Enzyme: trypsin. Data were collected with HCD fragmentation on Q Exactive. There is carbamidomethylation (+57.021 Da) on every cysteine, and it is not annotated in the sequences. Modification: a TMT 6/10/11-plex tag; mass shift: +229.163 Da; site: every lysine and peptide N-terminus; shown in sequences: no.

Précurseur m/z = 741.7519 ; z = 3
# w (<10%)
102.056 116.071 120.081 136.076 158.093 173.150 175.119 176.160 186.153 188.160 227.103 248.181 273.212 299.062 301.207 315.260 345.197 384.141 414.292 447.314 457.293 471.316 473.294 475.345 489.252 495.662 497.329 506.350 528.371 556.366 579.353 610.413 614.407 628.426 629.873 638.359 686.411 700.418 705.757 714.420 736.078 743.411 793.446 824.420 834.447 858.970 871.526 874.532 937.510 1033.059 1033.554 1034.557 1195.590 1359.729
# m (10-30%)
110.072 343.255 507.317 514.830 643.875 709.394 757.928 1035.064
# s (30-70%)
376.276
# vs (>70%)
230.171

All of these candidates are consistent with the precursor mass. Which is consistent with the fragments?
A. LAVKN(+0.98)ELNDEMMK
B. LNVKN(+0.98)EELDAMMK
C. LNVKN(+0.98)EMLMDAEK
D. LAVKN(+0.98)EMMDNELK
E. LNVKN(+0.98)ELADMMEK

LNVKN(+0.98)EELDAMMK, candidate B. Matching b and y ions: 7 for A, 18 for B, 8 for C, 3 for D and 8 for E.

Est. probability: 0.99
Explained peaks: 102.056 is immonium E, 230.171 is intact tag, 315.260 is a1, 343.255 is b1, 376.276 is y1, 457.293 is b2, 473.294 is int KN(+0.98), 507.317 is y2, 514.830 is b5^2+, 528.371 is a3, 556.366 is b3, 579.353 is b6^2+, 638.359 is y3, 643.875 is b7^2+, 700.418 is b8^2+, 709.394 is y4, 736.078 is precursor-NH3^3+, 757.928 is b9^2+, 793.446 is b10^2+, 824.420 is y5, 834.447 is y10^2+, 858.970 is b11^2+, 937.510 is y6, 1195.590 is y8